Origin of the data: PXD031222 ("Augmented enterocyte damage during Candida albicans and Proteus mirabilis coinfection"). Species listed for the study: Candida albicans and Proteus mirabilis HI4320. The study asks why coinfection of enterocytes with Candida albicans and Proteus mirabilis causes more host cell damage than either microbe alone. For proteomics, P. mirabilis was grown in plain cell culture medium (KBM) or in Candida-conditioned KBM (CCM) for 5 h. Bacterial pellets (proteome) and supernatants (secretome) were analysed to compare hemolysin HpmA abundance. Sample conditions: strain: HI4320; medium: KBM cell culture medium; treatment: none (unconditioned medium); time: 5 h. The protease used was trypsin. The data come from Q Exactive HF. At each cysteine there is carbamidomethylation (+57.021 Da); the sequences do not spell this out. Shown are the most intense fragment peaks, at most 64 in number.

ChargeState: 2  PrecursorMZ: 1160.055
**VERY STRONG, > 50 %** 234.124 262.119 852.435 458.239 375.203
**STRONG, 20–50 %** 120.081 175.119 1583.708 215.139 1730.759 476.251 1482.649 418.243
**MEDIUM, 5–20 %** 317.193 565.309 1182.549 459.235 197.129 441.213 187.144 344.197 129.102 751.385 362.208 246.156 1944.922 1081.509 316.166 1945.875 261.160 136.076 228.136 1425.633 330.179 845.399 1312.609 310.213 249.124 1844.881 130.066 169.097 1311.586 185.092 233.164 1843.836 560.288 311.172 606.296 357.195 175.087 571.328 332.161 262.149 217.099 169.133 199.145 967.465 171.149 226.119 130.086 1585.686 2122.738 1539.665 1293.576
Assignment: NFITLFTGNETNDTWFTAAR (almost certain)
Theoretical neutral mass: 2318.0968 Da; Explained intensity: 77%; Protein's organism: Proteus mirabilis; Observed mass: 2318.095 Da
Peak assignments:
immonium F: 120.081
y1: 175.119
int. IT-CO: 187.144
int. IT-H2O: 197.129
int. IT: 215.139
int. FI-CO: 233.164
a2: 234.124
y2: 246.156
int. FT: 249.124
int. FI: 261.160
b2: 262.119
y3: 317.193
int. FIT-H2O: 344.197
b3-H2O: 357.195
int. FIT: 362.208
b3: 375.203
y4: 418.243
b4-H2O: 458.239
b4: 476.251
y5: 565.309
b5-H2O: 571.328
y6: 751.385
y7: 852.435
y8: 967.465
y9: 1081.509
y10: 1182.549
y11-H2O: 1293.576
y11: 1311.586
y12: 1425.633
y13: 1482.649
y14: 1583.708
y15: 1730.759
y16: 1843.836
y17: 1944.922